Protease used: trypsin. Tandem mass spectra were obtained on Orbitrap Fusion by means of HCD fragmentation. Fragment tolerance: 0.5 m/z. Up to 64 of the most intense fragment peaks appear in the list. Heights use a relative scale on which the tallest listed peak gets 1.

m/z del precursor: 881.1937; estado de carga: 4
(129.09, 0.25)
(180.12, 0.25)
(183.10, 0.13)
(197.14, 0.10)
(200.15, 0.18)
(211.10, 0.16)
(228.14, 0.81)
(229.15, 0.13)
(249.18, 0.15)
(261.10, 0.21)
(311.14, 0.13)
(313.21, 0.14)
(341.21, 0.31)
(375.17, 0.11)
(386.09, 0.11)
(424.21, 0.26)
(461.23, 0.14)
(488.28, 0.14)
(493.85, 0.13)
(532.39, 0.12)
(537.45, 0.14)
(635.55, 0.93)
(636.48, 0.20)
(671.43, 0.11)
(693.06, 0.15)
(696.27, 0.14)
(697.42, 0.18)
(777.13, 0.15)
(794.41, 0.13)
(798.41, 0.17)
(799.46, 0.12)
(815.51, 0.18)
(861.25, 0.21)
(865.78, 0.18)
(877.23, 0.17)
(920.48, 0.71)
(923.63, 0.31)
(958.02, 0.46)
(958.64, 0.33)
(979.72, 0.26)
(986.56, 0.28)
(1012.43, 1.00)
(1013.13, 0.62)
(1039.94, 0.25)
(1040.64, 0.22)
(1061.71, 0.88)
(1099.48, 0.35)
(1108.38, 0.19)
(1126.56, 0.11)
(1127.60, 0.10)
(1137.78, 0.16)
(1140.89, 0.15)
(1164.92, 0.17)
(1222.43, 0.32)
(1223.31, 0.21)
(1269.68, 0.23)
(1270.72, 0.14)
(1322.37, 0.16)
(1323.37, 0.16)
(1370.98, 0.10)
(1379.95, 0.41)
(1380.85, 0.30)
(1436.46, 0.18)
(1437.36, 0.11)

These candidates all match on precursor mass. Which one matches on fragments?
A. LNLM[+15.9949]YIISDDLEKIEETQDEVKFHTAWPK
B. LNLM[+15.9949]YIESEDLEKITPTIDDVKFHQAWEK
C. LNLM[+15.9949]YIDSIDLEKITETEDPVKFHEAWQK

C, which is LNLM[+15.9949]YIDSIDLEKITETEDPVKFHEAWQK.

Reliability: firm
Peak identities: 129.09 y(1)-H2O, 200.15 a(2), 211.10 b(2)-NH3, 228.14 b(2), 313.21 a(3), 341.21 b(3), 461.23 y(3), 488.28 b(4), 532.39 y(4), 537.45 y(8)^2+, 635.55 y(10)^2+, 693.06 y(11)^2+, 696.27 y(17)^3+, 777.13 y(19)^3+, 798.41 y(6), 920.48 y(23)^3+, 958.02 y(24)^3+, 979.72 y(16)^2+, 1012.43 y(25)^3+, 1108.38 y(18)^2+, 1164.92 y(19)^2+, 1222.43 y(20)^2+, 1269.68 y(10), 1270.72 y(10) isotope, 1322.37 y(22)^2+, 1379.95 y(23)^2+, 1436.46 y(24)^2+